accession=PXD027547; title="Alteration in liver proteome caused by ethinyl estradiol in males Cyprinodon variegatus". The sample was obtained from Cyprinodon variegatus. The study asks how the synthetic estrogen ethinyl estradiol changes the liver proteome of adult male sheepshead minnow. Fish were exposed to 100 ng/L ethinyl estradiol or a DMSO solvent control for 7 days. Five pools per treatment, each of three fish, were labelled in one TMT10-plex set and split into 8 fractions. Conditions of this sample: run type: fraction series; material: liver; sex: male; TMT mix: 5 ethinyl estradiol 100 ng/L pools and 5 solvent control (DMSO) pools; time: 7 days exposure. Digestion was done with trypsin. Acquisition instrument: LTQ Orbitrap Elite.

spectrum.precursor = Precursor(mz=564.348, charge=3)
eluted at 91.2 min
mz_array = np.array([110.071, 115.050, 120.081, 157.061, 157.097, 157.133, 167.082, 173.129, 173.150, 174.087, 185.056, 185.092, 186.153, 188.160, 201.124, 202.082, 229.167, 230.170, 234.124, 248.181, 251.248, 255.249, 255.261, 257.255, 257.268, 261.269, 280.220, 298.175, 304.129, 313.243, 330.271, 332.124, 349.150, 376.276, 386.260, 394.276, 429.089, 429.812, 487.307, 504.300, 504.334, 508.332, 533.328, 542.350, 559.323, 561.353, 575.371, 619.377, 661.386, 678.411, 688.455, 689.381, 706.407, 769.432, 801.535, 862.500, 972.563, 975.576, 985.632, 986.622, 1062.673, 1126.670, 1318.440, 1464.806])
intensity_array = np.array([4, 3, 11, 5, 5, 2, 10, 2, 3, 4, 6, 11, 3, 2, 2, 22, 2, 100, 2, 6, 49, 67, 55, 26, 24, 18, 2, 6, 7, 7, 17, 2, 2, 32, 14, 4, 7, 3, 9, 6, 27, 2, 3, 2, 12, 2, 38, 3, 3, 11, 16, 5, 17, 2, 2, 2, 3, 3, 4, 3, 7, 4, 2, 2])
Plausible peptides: {"SNFK(tmt)PSLLAQK(tmt)": "firm, 99%"}
Chemical formula: C72[13C]8H133N17[15N]2O20
Share of listed intensity explained: 43%
Cleavages seen: 8 of 10
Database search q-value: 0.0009
Neutral mass: 1690.022 Da
Residues whose order the peaks leave open: S1-N2, P5-S6
Fragment ions: immonium F (120.081); a2 (174.087); b2-17 (185.056); b2 (202.082); intact tag (230.170); int PSL (298.175); b3-17 (332.124); b3 (349.150); y1 (376.276); y2-17 (487.307); y2 (504.334); int K(tmt)PS (542.350); y3 (575.371); int NFK(tmt) (619.377); a4 (678.411); y4 (688.455); b4-17 (689.381); b4 (706.407); y5 (801.535); y7 (985.632)